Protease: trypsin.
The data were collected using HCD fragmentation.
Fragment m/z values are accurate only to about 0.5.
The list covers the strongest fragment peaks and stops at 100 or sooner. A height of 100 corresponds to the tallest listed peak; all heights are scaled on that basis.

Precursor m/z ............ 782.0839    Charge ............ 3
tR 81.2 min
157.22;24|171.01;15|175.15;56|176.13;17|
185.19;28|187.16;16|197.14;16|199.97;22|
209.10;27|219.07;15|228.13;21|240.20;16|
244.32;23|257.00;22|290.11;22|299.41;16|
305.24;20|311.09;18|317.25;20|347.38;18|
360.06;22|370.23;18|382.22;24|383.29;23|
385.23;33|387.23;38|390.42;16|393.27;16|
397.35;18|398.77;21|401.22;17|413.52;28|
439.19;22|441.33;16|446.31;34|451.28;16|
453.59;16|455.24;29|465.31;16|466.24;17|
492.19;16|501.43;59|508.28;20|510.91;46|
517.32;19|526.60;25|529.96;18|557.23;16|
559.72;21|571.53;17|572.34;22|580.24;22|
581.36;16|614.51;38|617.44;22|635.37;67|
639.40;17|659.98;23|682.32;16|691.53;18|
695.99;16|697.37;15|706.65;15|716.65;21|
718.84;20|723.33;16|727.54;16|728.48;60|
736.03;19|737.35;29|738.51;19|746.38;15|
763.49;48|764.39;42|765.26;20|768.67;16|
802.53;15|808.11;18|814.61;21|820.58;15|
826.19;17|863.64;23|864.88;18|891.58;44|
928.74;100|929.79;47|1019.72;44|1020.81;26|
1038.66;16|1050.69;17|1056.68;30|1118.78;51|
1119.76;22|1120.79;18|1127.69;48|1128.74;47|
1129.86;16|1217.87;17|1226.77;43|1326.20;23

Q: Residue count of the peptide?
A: 22 residues.

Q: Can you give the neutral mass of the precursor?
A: 2343.230 Da, the result of (m/z minus 1.00728) times 3.

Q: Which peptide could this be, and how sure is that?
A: HVDGLLQQQVVAQGGSLINPDR 99%

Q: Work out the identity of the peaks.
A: 157.22 -> y1-H2O, 175.15 -> y1, 290.11 -> y2, 387.23 -> y3, 446.31 -> b8++, 501.43 -> y4, 614.51 -> y5, 617.44 -> b6-H2O, 635.37 -> b6, 727.54 -> y6 or y14++, 728.48 -> b14-H2O++, 763.49 -> b7, 814.61 -> y7, 891.58 -> b8, 928.74 -> y9, 929.79 -> y9 M+1, 1019.72 -> b9, 1020.81 -> b9 M+1, 1038.66 -> y10-H2O, 1056.68 -> y10, 1118.78 -> b10, 1119.76 -> b10 M+1, 1127.69 -> y11, 1217.87 -> b11, 1226.77 -> y12

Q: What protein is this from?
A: FAD-dependent oxidoreductase 2 FAD-binding domain-containing protein (DR_A0238, Q9RYS0), residues 259 to 280.